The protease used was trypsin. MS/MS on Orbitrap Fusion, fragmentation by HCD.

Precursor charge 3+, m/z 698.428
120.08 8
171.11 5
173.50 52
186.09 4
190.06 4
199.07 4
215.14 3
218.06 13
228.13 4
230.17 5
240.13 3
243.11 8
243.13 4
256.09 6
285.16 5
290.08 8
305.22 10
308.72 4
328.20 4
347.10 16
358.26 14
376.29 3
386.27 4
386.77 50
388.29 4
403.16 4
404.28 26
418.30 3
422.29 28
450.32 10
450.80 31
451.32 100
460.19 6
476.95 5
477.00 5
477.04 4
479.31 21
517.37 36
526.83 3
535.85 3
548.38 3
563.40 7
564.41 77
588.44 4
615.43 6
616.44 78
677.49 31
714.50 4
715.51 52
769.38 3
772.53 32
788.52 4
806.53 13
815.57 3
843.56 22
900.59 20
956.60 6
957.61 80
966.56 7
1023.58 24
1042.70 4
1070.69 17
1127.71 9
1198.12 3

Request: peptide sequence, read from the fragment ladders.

The precursor sits at m/z 698.428 with charge 3+, so the neutral mass is 2092.262 Da.

y-ion series, C-terminus onward, starting at 19.018 (water plus a proton):
y1 451.32: +432.30 = K(+304.21)
y2 564.41: +113.09 = L/I
y3 677.49: +113.08 = L/I
y4 806.53: +129.04 = E
y5 966.56: +160.03 = C(+57.02)
y6 1023.58: +57.02 = G
Intact peptide (MH+) less the final y ion: 1069.69 = an unassigned stretch

b fragments, read from the N-terminus, starting with one proton (1.007):
b1 404.28: +403.27 = V with the terminal +304.21
b2 517.37: +113.09 = L/I
b3 616.44: +99.07 = V
b4 715.51: +99.07 = V
b5 772.53: +57.02 = G
b6 843.56: +71.03 = A
b7 900.59: +57.03 = G
b8 957.61: +57.02 = G
b9 1070.69: +113.08 = L/I
b10 1127.71: +57.02 = G

The matched sequence, [+304.2071]-VLVVGAGGIGC[+57.0215]ELLK[+304.2071], has a theoretical mass of 2092.258 Da. These steps cannot tell L from I.

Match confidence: 99%
Identified fragments:
y1	451.32
b8	957.61
b3	616.44
y2	564.41
b4	715.51
b2	517.37
b5	772.53
y3	677.49
b1	404.28
y6	1023.58
b6	843.56
b7	900.59
b9	1070.69
int. GC[+57.0215]E	347.10
y4	806.53
int. GC[+57.0215]	218.06
cleaved tag	305.22
b10	1127.71
int. C[+57.0215]E	290.08
int. GAGG	243.11
y5	966.56
int. IGC[+57.0215]E	460.19
int. GI	171.11
int. VGAG	285.16
a9	1042.70
int. EL	243.13
a3	588.44
int. C[+57.0215]EL	403.16
int. VGA	228.13
int. GC[+57.0215]-28	190.06
y4-18	788.52
int. GAG	186.09
a6	815.57
int. EL-28	215.14
a1	376.29